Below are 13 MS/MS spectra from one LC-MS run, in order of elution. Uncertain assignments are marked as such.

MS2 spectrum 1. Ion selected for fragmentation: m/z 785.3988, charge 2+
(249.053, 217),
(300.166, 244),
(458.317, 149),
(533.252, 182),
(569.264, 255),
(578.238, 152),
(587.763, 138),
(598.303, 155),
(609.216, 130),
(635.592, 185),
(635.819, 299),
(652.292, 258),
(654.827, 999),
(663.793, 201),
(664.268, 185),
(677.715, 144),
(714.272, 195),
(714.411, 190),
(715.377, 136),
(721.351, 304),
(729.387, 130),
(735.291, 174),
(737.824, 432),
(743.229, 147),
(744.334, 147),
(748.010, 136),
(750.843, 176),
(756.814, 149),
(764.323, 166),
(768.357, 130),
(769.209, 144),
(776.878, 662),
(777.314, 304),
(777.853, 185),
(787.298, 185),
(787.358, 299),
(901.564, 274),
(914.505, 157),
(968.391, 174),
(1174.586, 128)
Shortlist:
1. KGNPGDSTVTLTHSR | 90%
Assigned peaks: b3 (300.166), b6 (569.264), y12(2+) (635.819), b13(2+) (654.827), y14(2+) (721.351), prec-NH3(2+) (776.878), y8 (914.505)

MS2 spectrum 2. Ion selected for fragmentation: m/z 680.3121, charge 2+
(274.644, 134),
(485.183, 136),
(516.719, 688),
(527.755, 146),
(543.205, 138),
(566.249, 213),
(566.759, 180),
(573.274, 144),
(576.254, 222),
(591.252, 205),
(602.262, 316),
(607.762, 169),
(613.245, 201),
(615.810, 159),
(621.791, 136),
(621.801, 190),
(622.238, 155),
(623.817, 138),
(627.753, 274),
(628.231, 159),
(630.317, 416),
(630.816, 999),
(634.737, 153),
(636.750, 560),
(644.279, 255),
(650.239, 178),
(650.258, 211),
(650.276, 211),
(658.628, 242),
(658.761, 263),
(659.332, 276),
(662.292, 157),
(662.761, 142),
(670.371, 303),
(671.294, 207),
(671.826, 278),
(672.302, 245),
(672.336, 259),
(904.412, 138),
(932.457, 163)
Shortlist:
1. VEVHFGDENGEK | 90%
Assigned peaks: y9(2+) (516.719), y10(2+) (566.249), y5 (576.254), prec-H2O(2+) (671.294)

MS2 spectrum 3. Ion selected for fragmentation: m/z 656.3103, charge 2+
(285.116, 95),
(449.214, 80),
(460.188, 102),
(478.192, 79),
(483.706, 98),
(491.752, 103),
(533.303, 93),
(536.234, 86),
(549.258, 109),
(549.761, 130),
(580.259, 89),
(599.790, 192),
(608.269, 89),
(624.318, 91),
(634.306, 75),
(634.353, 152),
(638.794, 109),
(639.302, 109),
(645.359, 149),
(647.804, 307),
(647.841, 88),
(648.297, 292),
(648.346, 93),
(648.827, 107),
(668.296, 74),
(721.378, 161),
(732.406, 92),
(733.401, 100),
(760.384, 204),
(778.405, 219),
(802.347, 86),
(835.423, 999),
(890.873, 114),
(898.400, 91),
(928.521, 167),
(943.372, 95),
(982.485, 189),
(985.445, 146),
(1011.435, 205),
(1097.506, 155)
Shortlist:
1. NTNFGGSTSAISR | 90%
Assigned peaks: b4-NH3 (460.188), y10(2+) (491.752), y5 (533.303), y6 (634.353), prec-NH3(2+) (647.804), y7 (721.378), y8-H2O (760.384), y8 (778.405), y9 (835.423), y10 (982.485)

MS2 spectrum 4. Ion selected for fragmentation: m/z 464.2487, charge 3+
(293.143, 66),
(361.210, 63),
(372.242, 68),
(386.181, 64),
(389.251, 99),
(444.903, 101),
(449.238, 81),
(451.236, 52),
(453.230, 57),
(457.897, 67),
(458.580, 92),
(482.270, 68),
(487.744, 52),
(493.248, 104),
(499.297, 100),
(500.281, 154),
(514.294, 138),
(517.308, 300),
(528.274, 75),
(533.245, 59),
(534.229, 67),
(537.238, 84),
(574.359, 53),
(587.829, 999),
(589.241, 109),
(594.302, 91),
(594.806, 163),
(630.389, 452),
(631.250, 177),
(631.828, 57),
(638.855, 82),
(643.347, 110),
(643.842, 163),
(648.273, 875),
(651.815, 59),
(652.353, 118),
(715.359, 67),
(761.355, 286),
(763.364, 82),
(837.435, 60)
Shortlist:
1. SEFERPANLSIK | 90%
Assigned peaks: prec-NH3(3+) (458.580), y9(2+) (514.294), y5 (574.359), y10(2+) (587.829), y11-H2O(2+) (643.347), y11-NH3(2+) (643.842), y11(2+) (652.353)

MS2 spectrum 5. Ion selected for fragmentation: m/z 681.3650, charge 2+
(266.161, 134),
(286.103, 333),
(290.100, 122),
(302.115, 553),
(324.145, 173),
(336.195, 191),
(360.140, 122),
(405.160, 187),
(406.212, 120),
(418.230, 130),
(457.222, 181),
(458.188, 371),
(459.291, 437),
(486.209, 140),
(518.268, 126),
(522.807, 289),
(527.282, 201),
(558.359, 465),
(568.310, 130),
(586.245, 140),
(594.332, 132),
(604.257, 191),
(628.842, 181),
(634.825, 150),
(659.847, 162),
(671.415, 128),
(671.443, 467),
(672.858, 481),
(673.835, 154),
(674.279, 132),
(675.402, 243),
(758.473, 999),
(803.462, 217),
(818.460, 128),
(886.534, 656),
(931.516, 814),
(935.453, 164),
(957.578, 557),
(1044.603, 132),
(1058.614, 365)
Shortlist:
1. SSETAQSLVLQAK | 85%
2. SSETAQSLVIQAK | 15%
The sequence fits with Ile and with Leu.
Assigned peaks (top candidate): b3-H2O (286.103), b4 (405.160), b5-H2O (458.188), y4 (459.291), y5 (558.359), b6-H2O (586.245), y11(2+) (594.332), b6 (604.257), y12-H2O(2+) (628.842), y6 (671.443), prec-NH3(2+) (672.858), y7 (758.473), y8 (886.534), y9 (957.578), y10 (1058.614)
Another precursor seems to contribute: STMIGAQTSIVQK/2 at m/z 682.36, with y6 (675.402), y7 (803.462), y9 (931.516), y10 (1044.603)

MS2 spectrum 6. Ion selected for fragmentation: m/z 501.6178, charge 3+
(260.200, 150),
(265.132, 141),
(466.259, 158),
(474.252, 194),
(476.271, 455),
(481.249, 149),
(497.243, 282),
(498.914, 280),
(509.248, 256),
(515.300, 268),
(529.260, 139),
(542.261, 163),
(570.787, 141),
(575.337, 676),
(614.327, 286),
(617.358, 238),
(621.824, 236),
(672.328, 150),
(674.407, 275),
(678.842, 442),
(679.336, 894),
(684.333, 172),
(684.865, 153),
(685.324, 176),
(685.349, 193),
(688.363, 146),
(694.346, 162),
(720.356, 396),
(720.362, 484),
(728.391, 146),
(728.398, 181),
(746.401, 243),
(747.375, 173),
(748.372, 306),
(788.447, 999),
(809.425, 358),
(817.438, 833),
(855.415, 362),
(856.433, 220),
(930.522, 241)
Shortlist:
1. SSSIVVIAEGDKIGK | 90%
Assigned peaks: b5 (474.252), y10(2+) (515.300), y6 (617.358), y7-H2O (728.391), y7 (746.401), y8 (817.438), y9 (930.522)

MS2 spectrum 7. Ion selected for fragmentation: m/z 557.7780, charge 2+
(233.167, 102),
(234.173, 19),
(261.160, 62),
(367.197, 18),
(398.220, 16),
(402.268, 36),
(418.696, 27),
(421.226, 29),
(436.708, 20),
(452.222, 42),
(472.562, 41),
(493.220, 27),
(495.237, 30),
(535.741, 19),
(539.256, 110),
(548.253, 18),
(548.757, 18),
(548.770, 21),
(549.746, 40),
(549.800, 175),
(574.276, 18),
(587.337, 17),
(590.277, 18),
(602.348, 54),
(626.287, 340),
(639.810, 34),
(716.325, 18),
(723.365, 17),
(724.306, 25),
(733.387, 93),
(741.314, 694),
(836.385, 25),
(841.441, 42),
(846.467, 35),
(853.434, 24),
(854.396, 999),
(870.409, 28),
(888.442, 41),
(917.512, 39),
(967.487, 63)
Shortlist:
1. FIIDSSGYGR | 99%
Assigned peaks: a2 (233.167), a2 iso1 (234.173), b2 (261.160), y8-H2O(2+) (418.696), y4 (452.222), y5 (539.256), prec-H2O(2+) (548.770), y6 (626.287), y7 (741.314), y8-H2O (836.385), y8 (854.396), y9 (967.487)

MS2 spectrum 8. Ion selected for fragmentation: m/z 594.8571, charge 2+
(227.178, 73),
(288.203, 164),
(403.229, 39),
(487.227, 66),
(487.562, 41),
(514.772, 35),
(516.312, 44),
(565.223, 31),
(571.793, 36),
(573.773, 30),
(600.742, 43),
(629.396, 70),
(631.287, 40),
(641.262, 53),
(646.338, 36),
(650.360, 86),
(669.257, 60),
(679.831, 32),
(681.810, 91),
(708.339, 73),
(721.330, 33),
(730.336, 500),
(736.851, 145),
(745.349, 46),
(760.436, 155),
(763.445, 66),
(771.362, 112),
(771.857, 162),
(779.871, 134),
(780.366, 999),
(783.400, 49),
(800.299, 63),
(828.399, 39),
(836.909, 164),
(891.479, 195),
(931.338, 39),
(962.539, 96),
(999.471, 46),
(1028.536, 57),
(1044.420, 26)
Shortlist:
1. ILAQIYQAIR | 90%
Assigned peaks: b2 (227.178), y2 (288.203), y5 (650.360), y6 (763.445), y8 (962.539)

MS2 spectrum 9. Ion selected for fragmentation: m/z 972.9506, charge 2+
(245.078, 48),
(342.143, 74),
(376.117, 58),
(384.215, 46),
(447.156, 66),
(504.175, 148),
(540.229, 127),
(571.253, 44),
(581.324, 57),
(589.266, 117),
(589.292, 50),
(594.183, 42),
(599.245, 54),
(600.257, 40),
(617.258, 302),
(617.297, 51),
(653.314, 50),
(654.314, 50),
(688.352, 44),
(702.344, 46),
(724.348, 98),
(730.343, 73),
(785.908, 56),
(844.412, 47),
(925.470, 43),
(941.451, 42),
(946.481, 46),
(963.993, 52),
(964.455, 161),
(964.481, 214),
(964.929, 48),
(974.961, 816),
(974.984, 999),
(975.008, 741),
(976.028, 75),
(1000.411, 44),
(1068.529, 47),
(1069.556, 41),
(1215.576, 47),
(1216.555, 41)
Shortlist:
1. MEDAGIIM(ox)GSSLALDYDK | 99%
Assigned peaks: b3 (376.117), b4 (447.156), b5 (504.175), y4 (540.229), a6 (589.266), b6-H2O (599.245), b6 (617.258), y5 (653.314), a7 (702.344), y6 (724.348), b7 (730.343), y10 (1068.529)

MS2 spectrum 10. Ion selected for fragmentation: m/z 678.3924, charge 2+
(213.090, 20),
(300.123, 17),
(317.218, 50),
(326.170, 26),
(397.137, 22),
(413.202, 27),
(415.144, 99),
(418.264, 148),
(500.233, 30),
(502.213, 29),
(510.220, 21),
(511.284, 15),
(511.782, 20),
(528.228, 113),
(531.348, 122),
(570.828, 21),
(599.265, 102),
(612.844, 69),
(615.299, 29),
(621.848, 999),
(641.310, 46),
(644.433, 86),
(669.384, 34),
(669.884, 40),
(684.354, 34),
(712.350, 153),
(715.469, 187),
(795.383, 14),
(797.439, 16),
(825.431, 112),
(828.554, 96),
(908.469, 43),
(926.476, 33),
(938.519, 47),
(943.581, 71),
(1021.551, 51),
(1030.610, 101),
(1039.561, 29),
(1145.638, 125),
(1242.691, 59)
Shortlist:
1. IPDSGKNAVITIK | 90%
Assigned peaks: b3 (326.170), b4 (413.202), y12-H2O(2+) (612.844), y12(2+) (621.848), y6 (644.433), prec-H2O(2+) (669.384), prec-NH3(2+) (669.884), a7 (684.354), b7 (712.350), y9 (943.581), y10 (1030.610), y11 (1145.638), y12 (1242.691)

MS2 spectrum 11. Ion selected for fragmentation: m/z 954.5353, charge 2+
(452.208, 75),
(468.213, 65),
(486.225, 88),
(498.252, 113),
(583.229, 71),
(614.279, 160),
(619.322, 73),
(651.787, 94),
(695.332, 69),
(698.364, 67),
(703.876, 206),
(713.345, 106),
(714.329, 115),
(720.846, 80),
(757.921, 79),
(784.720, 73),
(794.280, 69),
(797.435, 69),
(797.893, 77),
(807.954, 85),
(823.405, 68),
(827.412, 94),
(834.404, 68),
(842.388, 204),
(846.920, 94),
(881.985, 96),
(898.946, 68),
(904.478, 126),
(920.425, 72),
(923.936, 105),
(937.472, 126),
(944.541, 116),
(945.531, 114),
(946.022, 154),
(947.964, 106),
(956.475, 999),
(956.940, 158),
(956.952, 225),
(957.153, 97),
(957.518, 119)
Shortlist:
1. KPIGPEDIQLTVDLIEK | 60%
Assigned peaks: b13(2+) (703.876), b15-H2O(2+) (807.954), y16-NH3(2+) (881.985), prec-H2O(2+) (945.531), prec-NH3(2+) (946.022)

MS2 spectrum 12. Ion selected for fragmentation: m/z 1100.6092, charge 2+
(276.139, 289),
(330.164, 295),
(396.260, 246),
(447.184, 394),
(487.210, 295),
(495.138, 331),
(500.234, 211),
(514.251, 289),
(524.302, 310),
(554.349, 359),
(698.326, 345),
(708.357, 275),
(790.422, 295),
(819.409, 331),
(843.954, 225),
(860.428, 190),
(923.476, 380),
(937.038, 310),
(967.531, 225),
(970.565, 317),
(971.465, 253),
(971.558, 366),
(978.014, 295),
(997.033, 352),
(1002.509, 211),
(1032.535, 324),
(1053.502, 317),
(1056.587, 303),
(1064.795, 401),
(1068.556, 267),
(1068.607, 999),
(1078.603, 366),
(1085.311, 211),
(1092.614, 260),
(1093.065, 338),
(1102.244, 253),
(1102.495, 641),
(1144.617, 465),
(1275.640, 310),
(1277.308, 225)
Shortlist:
1. TIDALM(ox)KLELPSGVEVEIKV | 60%
Assigned peaks: b3 (330.164), b18(2+) (978.014), y10 (1056.587), prec-CH4SO(2+) (1068.607), b10 (1144.617)

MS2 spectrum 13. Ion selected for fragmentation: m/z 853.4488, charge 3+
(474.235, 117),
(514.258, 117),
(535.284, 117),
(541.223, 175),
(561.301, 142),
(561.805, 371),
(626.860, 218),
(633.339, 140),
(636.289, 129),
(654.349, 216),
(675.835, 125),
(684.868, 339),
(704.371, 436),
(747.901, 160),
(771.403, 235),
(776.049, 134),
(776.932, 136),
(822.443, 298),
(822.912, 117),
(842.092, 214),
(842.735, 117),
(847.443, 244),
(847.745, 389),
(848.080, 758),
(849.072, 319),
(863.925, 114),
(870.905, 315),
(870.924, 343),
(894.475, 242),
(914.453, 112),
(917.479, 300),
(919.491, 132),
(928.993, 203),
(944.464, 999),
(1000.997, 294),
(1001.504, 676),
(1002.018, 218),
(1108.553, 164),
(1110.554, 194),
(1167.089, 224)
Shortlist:
1. VPNAEIFPISALQNFNVPEVFGR | 60%
Assigned peaks: y6 (704.371), b7 (771.403), prec-H2O(3+) (847.443), y16(2+) (894.475), y8 (917.479)

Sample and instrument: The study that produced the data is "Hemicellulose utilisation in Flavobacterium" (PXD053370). Sample species: Flavobacterium sp. F52. Sample details: material: whole cells; medium: minimal A medium with glucose. The protein sample was treated with trypsin for digestion. For these measurements the instrument was Orbitrap Fusion.